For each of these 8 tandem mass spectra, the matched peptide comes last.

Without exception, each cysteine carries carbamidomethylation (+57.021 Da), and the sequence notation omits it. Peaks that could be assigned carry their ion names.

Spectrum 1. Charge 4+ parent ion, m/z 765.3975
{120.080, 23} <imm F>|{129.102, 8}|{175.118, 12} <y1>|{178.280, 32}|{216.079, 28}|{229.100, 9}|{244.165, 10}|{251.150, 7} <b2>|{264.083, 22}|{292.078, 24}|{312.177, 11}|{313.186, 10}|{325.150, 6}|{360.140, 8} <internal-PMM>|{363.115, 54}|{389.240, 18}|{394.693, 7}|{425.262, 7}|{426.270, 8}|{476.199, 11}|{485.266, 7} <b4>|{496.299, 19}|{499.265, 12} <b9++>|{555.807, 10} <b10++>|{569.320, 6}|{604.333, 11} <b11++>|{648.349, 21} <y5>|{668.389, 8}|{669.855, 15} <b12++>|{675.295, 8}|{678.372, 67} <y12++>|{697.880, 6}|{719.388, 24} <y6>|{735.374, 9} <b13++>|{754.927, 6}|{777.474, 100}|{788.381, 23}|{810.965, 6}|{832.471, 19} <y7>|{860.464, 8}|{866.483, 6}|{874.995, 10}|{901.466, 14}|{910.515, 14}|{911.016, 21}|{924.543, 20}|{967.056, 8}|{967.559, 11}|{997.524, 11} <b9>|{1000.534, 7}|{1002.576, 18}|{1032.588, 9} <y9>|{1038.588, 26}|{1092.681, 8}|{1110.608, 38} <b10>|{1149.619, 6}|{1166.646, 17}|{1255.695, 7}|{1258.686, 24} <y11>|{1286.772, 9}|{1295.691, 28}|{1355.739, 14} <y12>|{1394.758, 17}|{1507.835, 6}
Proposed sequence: LHPHPQSSLIPMMFSPPESLLASCILR (0.99)
Mods: only the fixed ones
Error: +0.2 ppm
Protein match: Zinc finger FYVE domain-containing protein 26 (ZFYVE26, Q68DK2)
Location: 817-843
Measured neutral mass: 3057.561 Da

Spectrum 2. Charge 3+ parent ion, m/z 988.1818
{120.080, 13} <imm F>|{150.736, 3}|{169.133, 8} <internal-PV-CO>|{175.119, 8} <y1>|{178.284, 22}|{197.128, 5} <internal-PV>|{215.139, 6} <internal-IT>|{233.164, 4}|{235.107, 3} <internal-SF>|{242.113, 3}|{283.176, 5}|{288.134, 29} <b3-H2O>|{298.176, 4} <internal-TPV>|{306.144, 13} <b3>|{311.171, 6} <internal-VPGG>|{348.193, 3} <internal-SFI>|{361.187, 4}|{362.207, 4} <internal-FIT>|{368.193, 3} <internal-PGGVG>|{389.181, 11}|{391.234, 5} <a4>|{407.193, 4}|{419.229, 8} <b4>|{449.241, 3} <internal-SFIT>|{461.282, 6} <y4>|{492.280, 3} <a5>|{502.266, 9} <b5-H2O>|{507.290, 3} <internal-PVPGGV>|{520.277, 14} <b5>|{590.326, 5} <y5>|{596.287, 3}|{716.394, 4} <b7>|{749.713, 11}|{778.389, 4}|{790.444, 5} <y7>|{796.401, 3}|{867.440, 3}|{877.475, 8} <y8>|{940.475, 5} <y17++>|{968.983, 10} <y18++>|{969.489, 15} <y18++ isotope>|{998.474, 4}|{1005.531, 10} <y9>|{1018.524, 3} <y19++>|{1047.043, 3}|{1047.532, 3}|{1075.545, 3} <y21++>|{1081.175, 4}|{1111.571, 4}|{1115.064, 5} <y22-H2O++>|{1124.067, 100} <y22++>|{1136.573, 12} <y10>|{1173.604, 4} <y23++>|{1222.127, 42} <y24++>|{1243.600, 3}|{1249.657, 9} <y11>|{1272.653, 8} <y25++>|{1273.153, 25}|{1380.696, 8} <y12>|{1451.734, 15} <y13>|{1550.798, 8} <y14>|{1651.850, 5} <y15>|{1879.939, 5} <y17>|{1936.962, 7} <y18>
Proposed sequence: ASFITPVPGGVGPMTVAMLMQSTVESAKR (0.99)
Mods: none
Error: +3.7 ppm
Protein match: C-1-tetrahydrofolate synthase, cytoplasmic (MTHFD1, P11586)
Location: 265-293
Measured neutral mass: 2961.524 Da

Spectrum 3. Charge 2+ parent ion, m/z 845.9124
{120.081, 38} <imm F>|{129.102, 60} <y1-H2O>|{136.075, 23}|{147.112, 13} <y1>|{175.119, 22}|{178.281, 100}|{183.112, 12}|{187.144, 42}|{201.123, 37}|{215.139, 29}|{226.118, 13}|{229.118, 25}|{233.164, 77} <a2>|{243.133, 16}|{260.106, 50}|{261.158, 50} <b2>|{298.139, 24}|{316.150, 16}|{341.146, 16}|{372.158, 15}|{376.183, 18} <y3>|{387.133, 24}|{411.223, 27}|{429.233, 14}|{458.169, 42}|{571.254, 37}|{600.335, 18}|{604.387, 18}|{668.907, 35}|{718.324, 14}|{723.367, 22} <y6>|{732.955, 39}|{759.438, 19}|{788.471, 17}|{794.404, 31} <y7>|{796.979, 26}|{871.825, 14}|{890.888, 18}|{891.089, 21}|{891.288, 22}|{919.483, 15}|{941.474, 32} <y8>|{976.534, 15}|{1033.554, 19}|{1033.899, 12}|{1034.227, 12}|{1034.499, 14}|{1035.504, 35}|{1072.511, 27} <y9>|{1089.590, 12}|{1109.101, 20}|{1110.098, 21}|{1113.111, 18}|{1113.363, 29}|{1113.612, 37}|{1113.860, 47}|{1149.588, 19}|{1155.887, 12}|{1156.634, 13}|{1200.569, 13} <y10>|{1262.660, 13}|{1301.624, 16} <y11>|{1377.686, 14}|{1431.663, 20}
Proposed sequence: FLETQMFASFIDNK (0.99)
Mods: none
Error: +1.8 ppm
Protein match: DENN domain-containing protein 5A (DENND5A, Q6IQ26)
Location: 575-588
Measured neutral mass: 1689.810 Da

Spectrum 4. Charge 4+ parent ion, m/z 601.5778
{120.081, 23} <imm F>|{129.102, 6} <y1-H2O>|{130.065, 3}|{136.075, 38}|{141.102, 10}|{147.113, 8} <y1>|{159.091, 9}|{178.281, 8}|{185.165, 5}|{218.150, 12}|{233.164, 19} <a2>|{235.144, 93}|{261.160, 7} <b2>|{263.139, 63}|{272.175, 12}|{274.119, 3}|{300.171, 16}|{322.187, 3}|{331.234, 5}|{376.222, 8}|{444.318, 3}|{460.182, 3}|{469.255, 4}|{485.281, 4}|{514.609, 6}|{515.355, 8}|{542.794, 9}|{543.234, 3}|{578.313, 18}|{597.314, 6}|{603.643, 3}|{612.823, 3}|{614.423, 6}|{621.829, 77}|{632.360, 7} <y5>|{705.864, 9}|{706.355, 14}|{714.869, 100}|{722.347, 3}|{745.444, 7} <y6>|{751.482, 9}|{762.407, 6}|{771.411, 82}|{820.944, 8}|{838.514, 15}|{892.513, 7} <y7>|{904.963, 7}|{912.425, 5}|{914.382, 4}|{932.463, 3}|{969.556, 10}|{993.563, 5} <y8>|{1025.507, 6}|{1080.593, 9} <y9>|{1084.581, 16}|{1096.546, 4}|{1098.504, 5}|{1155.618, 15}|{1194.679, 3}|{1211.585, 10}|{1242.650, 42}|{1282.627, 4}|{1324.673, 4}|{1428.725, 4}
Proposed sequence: FLITHNPTNATLSTFIEDLKK (0.90)
Mods: none
Error: -1.0 ppm
Protein match: Protein tyrosine phosphatase type IVA 3 (PTP4A3, O75365)
Location: 19-39
Measured neutral mass: 2402.282 Da

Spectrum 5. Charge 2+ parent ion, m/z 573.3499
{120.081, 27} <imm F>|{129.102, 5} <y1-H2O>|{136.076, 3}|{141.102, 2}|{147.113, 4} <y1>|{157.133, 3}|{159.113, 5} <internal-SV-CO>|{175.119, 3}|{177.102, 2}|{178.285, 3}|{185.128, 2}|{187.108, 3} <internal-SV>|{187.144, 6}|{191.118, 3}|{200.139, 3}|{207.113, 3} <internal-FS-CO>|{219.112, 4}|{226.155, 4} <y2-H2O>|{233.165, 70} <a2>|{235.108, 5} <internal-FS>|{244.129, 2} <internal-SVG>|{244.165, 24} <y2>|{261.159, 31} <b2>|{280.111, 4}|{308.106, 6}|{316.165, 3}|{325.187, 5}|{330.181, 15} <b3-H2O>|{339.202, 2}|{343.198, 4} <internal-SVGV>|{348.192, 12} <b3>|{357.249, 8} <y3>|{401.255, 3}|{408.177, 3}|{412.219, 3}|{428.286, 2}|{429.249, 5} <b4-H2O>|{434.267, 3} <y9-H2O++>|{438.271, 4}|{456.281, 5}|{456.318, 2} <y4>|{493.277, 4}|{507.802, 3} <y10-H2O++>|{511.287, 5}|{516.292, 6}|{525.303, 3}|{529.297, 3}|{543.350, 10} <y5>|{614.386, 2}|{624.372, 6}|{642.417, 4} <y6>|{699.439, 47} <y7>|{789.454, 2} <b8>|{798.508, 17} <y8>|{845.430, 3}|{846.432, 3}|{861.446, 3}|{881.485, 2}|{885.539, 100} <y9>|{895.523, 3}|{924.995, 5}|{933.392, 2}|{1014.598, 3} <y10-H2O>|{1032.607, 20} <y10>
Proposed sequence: IFSVGVSVLPK (0.99)
Mods: none
Error: -0.3 ppm
Protein match: Protein KHNYN (KHNYN, O15037)
Location: 34-44
Measured neutral mass: 1144.685 Da

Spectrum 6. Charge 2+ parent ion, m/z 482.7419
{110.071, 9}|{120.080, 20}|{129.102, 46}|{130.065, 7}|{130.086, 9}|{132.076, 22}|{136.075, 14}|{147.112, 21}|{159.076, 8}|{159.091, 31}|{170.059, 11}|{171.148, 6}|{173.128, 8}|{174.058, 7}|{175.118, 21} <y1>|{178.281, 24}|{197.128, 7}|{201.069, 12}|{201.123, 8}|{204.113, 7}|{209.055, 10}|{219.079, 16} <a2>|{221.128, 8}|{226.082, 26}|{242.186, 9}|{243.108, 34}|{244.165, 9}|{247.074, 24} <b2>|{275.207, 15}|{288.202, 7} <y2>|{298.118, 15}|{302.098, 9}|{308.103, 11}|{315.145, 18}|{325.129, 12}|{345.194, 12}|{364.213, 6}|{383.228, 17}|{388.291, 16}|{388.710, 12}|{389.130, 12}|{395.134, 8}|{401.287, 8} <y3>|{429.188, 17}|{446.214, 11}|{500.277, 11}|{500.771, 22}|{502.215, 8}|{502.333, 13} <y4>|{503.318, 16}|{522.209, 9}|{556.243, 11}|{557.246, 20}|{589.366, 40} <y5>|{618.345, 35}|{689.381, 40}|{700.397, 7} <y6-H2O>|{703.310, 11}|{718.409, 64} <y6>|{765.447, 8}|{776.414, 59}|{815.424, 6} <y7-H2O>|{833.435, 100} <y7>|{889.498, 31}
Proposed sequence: MDESTLLR (0.99)
Mods: none
Error: -0.3 ppm
Protein match: TraB domain-containing protein (TRABD, Q9H4I3)
Location: 117-124
Measured neutral mass: 963.469 Da

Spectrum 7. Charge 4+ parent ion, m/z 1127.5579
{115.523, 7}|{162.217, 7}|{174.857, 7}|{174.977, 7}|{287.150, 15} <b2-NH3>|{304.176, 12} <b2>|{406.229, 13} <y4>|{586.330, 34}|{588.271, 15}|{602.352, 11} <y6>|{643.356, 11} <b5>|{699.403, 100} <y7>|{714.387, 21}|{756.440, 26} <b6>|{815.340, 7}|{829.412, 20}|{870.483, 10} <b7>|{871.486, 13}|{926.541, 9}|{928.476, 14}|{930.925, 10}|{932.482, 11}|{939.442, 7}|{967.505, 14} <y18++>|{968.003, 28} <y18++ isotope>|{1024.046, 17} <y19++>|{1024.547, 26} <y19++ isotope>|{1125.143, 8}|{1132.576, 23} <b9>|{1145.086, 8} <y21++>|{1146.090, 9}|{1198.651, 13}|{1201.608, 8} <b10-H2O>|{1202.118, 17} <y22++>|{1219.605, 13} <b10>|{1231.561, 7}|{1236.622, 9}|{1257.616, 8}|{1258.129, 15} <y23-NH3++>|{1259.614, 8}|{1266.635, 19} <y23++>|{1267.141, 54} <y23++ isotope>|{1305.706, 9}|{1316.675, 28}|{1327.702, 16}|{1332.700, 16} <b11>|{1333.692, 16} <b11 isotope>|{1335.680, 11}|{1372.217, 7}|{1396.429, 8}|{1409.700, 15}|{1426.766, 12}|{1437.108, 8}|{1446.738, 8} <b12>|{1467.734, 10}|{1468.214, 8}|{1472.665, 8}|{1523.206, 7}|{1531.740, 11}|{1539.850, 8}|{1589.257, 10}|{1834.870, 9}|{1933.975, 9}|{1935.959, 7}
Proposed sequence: FRPELINFDSLNEDDAVENNQLAFDVAEREFGIPPVTTGK (0.90)
Mods: none
Error: +1.0 ppm
Protein match: [F-actin]-monooxygenase MICAL2 (MICAL2, O94851)
Location: 558-597
Measured neutral mass: 4506.202 Da

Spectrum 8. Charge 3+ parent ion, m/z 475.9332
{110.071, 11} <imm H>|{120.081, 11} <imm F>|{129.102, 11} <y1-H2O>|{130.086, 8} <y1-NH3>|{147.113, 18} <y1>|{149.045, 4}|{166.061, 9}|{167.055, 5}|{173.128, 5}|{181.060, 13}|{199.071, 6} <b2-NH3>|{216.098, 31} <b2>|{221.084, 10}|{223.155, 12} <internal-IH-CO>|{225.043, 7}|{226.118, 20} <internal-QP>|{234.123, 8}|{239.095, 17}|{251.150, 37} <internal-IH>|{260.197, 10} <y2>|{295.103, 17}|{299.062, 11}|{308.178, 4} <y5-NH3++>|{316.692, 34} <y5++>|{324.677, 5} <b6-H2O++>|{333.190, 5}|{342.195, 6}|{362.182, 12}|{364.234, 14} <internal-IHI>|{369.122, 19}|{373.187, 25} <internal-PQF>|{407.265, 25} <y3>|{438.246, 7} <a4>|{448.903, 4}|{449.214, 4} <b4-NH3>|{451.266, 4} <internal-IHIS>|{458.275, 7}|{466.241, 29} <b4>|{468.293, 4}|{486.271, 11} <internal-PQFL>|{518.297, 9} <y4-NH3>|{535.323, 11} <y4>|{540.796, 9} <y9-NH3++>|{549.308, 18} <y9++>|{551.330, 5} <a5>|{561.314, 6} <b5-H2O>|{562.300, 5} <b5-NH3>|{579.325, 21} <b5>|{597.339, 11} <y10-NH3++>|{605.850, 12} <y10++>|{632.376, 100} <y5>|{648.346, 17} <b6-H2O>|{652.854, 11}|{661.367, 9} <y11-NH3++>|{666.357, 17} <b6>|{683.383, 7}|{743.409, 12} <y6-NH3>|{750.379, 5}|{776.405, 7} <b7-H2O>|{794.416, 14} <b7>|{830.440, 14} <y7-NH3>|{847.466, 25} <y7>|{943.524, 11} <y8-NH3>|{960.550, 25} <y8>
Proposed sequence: SQIHISQPQFLK (0.99)
Mods: none
Error: +0.1 ppm
Protein match: Teneurin-2 (TENM2, Q9NT68)
Location: 469-480
Measured neutral mass: 1424.778 Da

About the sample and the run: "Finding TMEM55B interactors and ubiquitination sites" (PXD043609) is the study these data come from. Source organism: Homo sapiens. Experimental condition: strain: U2OS; material: cells; genotype: overexpression of TMEM55B-GFP; extract: GFP immunoprecipitation, gel bands. Digestion of the proteins employed trypsin. Fragmentation was carried out by HCD, with Orbitrap Fusion Lumos as the instrument.